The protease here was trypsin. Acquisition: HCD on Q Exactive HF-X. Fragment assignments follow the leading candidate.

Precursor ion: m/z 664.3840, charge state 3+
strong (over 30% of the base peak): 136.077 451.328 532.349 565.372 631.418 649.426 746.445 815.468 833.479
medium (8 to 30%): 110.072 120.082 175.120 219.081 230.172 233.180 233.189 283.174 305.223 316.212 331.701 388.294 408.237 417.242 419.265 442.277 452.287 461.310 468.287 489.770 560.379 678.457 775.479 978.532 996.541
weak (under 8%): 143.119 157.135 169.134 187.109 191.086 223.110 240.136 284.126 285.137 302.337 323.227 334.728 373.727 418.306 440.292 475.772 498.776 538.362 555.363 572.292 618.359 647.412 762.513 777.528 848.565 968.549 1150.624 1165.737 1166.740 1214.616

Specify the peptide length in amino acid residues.
Its length is 12 residues.

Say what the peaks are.
451.33 [y_1 +K(tmtpro)], 565.37 [y_2 +N], 777.53 [y_4 +IV], 848.57 [y_5 +A], 419.27 [b_1 +(tmtpro)-N], 532.35 [b_2 +L], 631.42 [b_3 +V], 746.45 [b_4 +D], 833.48 [b_5 +S], 996.54 [b_6 +Y], 1214.62 [b_8 +M(ox)A], 647.41 [y_3-NH3], 815.47 [b_5-H2O], 978.53 [b_6-H2O], 1150.62 [b_8-CH4SO], 968.55 [a_6], 191.09 [internal M(ox)A-CO], 219.08 [internal M(ox)A], 136.08 [Imm-Y]

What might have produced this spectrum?
(tmtpro)-NLVDSYM(ox)AIVNK(tmtpro)
Confidence in the match: confident

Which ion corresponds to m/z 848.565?
The signal at m/z 848.565 corresponds to y_5, namely the last 5 residues (AIVNK), charge 1+.